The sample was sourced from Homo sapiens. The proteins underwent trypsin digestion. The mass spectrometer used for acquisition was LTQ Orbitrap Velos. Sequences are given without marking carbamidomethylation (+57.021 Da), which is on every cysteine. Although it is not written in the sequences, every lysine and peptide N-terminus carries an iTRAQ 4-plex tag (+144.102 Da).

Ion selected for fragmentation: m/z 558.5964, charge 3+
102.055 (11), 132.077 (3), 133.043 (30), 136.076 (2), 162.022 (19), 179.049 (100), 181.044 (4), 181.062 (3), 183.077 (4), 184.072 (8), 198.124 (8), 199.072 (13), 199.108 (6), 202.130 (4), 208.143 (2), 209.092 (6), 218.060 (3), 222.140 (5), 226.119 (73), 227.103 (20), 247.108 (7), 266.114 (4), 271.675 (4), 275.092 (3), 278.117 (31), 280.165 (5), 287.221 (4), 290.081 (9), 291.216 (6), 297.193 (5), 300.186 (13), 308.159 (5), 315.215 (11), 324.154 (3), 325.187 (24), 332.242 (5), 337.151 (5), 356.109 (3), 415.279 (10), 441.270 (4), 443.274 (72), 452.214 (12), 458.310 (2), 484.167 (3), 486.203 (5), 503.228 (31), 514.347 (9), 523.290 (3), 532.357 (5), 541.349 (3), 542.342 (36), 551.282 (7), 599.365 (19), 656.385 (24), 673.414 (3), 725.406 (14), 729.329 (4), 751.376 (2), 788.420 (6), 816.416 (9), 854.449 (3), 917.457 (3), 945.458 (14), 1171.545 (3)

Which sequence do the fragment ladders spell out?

In neutral form, the 3+ precursor at m/z 558.5964 has a mass of 1672.767 Da.

y ladder, read from the C-terminal end, beginning with water plus a proton (19.018):
y1 179.049: +160.031 = C(+57.02)
y2 278.117: +99.068 = V
y4 503.228: +225.111 = a gap (could be P + Q, in either order)
y6 729.329: +226.101 = a gap (could be E + P, in either order)
Delta mass, final y ion to intact peptide (MH+): 944.45 = an unread stretch

b series, read from the N-terminus, starting from a proton (1.007):
b1 202.130: +201.123 = G with the terminal +144.10
b2 315.215: +113.085 = L/I
b3 443.274: +128.059 = Q
b4 542.342: +99.068 = V
b5 599.365: +57.023 = G
b6 656.385: +57.020 = G
b7 816.416: +160.031 = C(+57.02)
b8 945.458: +129.042 = E
b10 1171.545: +226.087 = a gap (could be E + P, in either order)

Partial sequence: GLQVGGCE[gap 226.087][gap 225.111]VC. I and L are not distinguished.

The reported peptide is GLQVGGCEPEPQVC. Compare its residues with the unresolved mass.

- PE: calculated 226.095, observed 226.087
- PQ: calculated 225.111, observed 225.111
Peptide mass: 1672.767 Da (calculated).

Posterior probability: 0.99
Assignments:
102.06  E immonium
133.04  C(cam) immonium
179.05  y1
198.12  internal PQ-CO
199.11  internal EP-CO
202.13  b1
209.09  internal EP-H2O
218.06  internal GC
226.12  internal PQ
227.10  internal EP
278.12  y2
287.22  a2
290.08  internal CE
315.22  b2
324.15  internal PEP
325.19  internal PQV
415.28  a3
443.27  b3
452.21  internal PEPQ
486.20  y4-NH3
503.23  y4
514.35  a4
542.34  b4
551.28  internal PEPQV
599.37  b5
656.39  b6
729.33  y6
788.42  a7
816.42  b7
945.46  b8
1171.55  b10